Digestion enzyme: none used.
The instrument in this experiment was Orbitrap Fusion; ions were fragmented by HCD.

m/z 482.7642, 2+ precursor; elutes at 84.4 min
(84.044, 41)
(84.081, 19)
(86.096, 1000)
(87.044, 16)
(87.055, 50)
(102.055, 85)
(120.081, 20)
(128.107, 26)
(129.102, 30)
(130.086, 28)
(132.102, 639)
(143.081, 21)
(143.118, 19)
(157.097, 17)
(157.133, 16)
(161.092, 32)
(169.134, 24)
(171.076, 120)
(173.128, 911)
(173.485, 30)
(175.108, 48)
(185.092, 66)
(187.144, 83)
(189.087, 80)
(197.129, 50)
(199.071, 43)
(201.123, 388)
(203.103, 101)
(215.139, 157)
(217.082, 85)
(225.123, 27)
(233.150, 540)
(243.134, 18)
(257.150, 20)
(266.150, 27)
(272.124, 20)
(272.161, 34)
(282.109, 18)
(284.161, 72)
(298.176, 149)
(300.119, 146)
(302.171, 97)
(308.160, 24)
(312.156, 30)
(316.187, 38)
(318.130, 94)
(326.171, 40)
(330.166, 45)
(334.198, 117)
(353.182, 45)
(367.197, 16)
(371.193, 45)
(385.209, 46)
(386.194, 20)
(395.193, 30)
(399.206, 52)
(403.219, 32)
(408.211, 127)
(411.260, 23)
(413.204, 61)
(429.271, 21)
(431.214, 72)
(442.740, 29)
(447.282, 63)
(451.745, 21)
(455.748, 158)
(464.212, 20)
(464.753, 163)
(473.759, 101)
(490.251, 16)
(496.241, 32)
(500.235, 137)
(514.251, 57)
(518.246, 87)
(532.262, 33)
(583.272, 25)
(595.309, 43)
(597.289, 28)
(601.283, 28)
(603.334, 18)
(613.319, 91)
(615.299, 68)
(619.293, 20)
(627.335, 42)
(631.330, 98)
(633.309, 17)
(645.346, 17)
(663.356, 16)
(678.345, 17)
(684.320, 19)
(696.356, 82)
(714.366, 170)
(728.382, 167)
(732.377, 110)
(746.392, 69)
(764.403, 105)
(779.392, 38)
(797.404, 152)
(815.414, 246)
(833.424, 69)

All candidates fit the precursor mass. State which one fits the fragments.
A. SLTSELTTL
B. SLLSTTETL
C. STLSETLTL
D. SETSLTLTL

Best fit: A
A count of matched b and y ions gives 12 for A, 7 for B, 10 for C and 9 for D.

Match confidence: firm
Ion assignments:
y1 +L 132.10
y2 +T 233.15
y3 +T 334.20
y4 +L 447.28
y6 +SE 663.36
y7 +T 764.40
b2 +SL 201.12
b3 +T 302.17
b5 +SE 518.25
b6 +L 631.33
b7 +T 732.38
b8 +T 833.42
y2-H2O 215.14
y3-H2O 316.19
y4-H2O 429.27
y6-H2O 645.35
y7-H2O 746.39
b3-H2O 284.16
b4-H2O 371.19
b5-H2O 500.24
b6-H2O 613.32
b7-H2O 714.37
b8-H2O 815.41
a2 173.13
a5 490.25
a6 603.33
p-H2O²⁺ 473.76
int. TS-CO 161.09
int. TS-H2O 171.08
int. TT-CO 175.11
int. TT-H2O 185.09
int. TS 189.09
int. SE-H2O 199.07
int. TT 203.10
int. SE 217.08
int. EL-H2O 225.12
int. EL 243.13
int. TSE-H2O 300.12
int. SEL-H2O 312.16
int. TSE 318.13
int. SEL 330.17
int. LTSE 431.21
imm(E-H2O) 84.04
imm(L/I) 86.10
imm(E) 102.06